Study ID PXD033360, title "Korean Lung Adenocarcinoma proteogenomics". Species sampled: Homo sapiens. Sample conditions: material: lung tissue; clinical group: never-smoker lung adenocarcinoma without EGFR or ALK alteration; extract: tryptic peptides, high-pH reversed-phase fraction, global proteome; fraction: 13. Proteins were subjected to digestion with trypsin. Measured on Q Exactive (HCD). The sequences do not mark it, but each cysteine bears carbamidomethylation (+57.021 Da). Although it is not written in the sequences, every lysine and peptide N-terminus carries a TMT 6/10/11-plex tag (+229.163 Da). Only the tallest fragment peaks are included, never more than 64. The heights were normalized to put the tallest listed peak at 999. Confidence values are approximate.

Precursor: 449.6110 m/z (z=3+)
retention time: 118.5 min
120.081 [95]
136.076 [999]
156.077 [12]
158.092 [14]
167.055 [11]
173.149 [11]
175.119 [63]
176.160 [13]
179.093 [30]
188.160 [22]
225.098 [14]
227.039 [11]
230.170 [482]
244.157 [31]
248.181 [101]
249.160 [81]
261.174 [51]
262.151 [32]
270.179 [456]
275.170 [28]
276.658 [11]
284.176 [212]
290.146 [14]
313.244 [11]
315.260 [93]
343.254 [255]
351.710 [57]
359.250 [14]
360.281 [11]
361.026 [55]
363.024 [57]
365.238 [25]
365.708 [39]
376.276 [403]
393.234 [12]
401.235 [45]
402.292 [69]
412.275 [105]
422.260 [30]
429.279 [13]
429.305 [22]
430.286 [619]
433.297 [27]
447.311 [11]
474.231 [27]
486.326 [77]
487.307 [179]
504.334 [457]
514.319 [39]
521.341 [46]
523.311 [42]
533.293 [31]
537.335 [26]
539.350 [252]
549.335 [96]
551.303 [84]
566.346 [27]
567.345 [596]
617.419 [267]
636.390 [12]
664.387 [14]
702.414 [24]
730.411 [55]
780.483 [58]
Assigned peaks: 376.276: y1, 504.334: y2, 617.419: y3, 780.483: y4, 343.254: b1, 430.286: b2, 567.345: b3, 284.176: b3++, 730.411: b4, 365.708: b4++, 359.250: y1-NH3, 486.326: y2-H2O, 487.307: y2-NH3, 244.157: y2-NH3++, 412.275: b2-H2O, 549.335: b3-H2O, 275.170: b3-H2O++, 315.260: a1, 402.292: a2, 539.350: a3, 702.414: a4, 225.098: int SH, 136.076: imm Y, 230.170: cleaved tag
Putative peptide: LSHYLQK, probability 99%
Modified residues: only the fixed ones; Elemental formula: C57[13C]8H105N13[15N]2O15; Bonds covered: 6 of 6; From protein: CTP synthase 1 (CTPS1, P17812); Position in protein: 551-557; Species: Homo sapiens; Precursor neutral mass: 1345.811 Da